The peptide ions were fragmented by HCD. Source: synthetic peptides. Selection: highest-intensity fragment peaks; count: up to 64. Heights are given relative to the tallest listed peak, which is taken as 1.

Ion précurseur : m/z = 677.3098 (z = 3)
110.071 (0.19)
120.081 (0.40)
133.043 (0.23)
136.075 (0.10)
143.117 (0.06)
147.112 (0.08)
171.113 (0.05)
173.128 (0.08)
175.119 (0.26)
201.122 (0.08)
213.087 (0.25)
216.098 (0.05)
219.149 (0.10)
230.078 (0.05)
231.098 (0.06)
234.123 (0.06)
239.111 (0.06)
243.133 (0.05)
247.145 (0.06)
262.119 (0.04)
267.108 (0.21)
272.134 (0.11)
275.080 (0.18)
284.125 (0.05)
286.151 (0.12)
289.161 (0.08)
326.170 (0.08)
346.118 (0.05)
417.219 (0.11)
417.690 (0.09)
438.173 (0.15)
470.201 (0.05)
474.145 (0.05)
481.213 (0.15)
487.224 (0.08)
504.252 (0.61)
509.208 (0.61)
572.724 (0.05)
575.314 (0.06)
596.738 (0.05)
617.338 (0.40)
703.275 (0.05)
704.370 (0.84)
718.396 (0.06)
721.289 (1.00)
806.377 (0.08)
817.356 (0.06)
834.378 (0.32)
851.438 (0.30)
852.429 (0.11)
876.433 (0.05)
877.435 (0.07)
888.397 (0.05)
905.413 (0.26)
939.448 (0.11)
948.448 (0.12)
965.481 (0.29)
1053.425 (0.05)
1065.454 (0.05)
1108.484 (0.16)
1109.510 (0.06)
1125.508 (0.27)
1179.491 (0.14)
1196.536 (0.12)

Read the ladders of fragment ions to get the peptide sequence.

The neutral mass is 2028.908 Da for the 3+ precursor at m/z 677.3098.

The y series goes from the C-terminus, and its starting value is water plus a proton (19.018):
y1 175.119: +156.101 = R
y2 289.161: +114.042 = N
y3 417.219: +128.058 = Q
y4 504.252: +87.033 = S
y5 617.338: +113.086 = L/I
y6 704.370: +87.032 = S
y7 851.438: +147.068 = F
y8 965.481: +114.043 = N
y9 1125.508: +160.027 = C(+57.02)
y10 1196.536: +71.028 = A
Delta mass, final y ion to intact peptide (MH+): 833.38 = residues left unassigned

b series, read from the N-terminus, starting from a proton (1.007):
b2 267.108: +266.101 = a mass that would fit E + H
b4 438.173: +171.065 = a mass that would fit G + N
b5 509.208: +71.035 = A
b7 721.289: +212.081 = a mass that would fit D + P
b8 834.378: +113.089 = L/I
b9 905.413: +71.035 = A
b10 1065.454: +160.041 = C(+57.02)
b11 1179.491: +114.037 = N

Putting the steps together: {266.101}{171.065}A{212.081}LAC[Carbamidomethyl]NFSLSQNR. This is not a full sequence. L stands for leucine or isoleucine, which have the same mass.

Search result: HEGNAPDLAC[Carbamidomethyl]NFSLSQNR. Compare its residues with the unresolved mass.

The gap of 266.101 is HE, calculated 266.102.
The gap of 171.065 is GN, calculated 171.064.
The gap of 212.081 is PD, calculated 212.080.
Whole peptide: calculated 2028.907 Da, measured 2028.908.

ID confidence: 0.99
Annotated peaks: 110.071: immonium H, 120.081: immonium F, 133.043: immonium C(cam), 173.128: internal SL-CO, 175.119: y1, 201.122: internal SL, 213.087: internal PD, 216.098: internal SQ, 234.123: internal NF-CO, 239.111: a2, 262.119: internal NF, 267.108: b2, 272.134: y2-NH3, 275.080: internal C[Carbamidomethyl]N, 284.125: internal APD, 289.161: y2, 326.170: internal PDL, 346.118: internal AC[Carbamidomethyl]N, 417.219: y3, 417.690: b8 2+, 438.173: b4, 481.213: a5, 487.224: y4-NH3, 504.252: y4, 509.208: b5, 617.338: y5, 703.275: b7-H2O, 704.370: y6, 721.289: b7, 806.377: a8, 817.356: b8-NH3, 834.378: b8, 851.438: y7, 905.413: b9, 948.448: y8-NH3, 965.481: y8, 1065.454: b10, 1108.484: y9-NH3, 1125.508: y9, 1179.491: b11, 1196.536: y10